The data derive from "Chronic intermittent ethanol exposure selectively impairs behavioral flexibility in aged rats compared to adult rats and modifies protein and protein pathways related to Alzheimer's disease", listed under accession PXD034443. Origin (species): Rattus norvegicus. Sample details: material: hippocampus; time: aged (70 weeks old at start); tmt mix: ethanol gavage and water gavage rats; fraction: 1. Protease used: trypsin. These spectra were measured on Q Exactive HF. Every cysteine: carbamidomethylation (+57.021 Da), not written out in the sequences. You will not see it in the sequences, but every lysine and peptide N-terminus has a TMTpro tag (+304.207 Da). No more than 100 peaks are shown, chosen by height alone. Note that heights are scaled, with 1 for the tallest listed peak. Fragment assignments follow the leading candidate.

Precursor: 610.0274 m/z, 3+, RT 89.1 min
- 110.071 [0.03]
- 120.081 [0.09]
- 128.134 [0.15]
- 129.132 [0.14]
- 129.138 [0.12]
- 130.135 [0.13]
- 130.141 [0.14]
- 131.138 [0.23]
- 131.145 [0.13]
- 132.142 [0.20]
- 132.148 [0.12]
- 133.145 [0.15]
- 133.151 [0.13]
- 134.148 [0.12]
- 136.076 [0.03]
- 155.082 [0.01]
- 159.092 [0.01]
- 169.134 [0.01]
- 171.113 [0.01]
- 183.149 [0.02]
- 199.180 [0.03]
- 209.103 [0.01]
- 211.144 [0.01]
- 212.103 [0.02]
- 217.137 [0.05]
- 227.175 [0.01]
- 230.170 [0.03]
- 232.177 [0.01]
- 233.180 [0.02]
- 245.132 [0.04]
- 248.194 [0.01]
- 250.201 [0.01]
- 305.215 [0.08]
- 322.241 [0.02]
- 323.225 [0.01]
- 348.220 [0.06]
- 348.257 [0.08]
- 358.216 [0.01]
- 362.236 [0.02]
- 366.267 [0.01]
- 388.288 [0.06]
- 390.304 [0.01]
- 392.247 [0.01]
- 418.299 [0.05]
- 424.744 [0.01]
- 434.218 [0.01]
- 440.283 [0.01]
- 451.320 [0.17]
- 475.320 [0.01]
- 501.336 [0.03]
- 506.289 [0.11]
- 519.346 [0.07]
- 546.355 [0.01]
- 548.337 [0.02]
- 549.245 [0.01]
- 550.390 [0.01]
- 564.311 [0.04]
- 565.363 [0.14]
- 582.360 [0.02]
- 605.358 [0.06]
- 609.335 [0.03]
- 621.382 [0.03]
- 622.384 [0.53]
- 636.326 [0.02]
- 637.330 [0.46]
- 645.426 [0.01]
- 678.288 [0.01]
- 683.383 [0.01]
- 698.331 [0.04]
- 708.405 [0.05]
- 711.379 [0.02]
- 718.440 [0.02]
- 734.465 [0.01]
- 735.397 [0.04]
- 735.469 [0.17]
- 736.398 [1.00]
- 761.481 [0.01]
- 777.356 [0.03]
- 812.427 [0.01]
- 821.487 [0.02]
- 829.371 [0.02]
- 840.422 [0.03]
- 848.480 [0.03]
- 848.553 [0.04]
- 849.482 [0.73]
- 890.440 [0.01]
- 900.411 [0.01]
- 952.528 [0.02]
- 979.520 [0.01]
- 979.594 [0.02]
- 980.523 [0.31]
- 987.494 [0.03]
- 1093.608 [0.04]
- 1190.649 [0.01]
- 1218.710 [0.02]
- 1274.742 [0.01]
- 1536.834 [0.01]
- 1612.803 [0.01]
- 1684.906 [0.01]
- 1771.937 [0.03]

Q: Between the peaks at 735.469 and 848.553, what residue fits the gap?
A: Observed 113.084, residue mass 113.084, matched to leucine or isoleucine (L/I).

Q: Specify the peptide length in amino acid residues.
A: 11 residues.

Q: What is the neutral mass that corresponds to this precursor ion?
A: 1827.060 Da, where the mass equals 3 times (m/z − 1.00728).

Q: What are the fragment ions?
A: [(451.320, "y1"), (565.363, "y2"), (622.384, "y3"), (735.469, "y4"), (848.553, "y5"), (979.594, "y6"), (392.247, "b1"), (506.289, "b2"), (637.330, "b3"), (736.398, "b4"), (849.482, "b5"), (980.523, "b6"), (1093.608, "b7"), (548.337, "y2-NH3"), (605.358, "y3-NH3"), (718.440, "y4-NH3"), (708.405, "a4"), (821.487, "a5"), (952.528, "a6"), (171.113, "int(IG)"), (199.180, "int(LI-CO)"), (217.137, "int(IM-CO)"), (227.175, "int(LI)"), (245.132, "int(IM)"), (358.216, "int(IML)"), (305.215, "whole tag"), (128.134, "reporter ion"), (129.132, "reporter ion"), (129.138, "reporter ion"), (130.135, "reporter ion"), (130.141, "reporter ion"), (131.138, "reporter ion"), (131.145, "reporter ion"), (132.142, "reporter ion"), (132.148, "reporter ion"), (133.145, "reporter ion"), (133.151, "reporter ion"), (134.148, "reporter ion")]

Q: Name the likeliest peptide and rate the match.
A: {"SNMVIMLIGNK": "very strong"}